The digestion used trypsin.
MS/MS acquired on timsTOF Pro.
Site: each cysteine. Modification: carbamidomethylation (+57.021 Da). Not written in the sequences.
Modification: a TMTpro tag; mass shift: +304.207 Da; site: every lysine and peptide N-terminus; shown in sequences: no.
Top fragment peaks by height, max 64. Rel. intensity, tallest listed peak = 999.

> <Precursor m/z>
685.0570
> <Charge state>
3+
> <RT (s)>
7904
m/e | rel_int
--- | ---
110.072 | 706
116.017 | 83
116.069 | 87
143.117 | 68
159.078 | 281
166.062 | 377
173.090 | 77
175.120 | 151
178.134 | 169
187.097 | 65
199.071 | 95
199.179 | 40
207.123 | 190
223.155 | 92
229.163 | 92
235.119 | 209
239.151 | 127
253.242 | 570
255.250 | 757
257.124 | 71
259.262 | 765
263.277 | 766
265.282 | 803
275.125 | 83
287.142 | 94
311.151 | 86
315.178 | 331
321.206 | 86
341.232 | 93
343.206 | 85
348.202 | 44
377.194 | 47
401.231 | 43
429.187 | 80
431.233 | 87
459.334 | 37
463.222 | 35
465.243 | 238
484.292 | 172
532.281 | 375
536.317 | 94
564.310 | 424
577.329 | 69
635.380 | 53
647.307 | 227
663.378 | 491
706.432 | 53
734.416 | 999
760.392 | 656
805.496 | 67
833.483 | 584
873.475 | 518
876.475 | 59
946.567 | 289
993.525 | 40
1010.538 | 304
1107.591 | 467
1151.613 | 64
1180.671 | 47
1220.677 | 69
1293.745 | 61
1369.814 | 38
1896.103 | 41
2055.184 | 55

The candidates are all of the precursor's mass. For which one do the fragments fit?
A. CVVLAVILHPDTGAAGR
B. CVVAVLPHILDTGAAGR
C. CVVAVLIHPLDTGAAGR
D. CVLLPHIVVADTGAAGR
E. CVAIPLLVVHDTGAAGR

The peptide is CVVAVLPHILDTGAAGR (B). Matches (b and y ions) = 9 for A, 16 for B, 14 for C, 6 for D and 6 for E.

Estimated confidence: 99%
Matched peaks:
mz,ion
110.072,imm(H)
175.120,y1
207.123,internal-PH-CO
235.119,internal-PH
257.124,internal-GAAG
348.202,internal-LPH
431.233,y5
465.243,b1
532.281,y6
536.317,a2
564.310,b2
635.380,a3
647.307,y7
663.378,b3
734.416,b4
760.392,y8
833.483,b5
873.475,y9
946.567,b6
1010.538,y10
1107.591,y11
1180.671,b8
1220.677,y12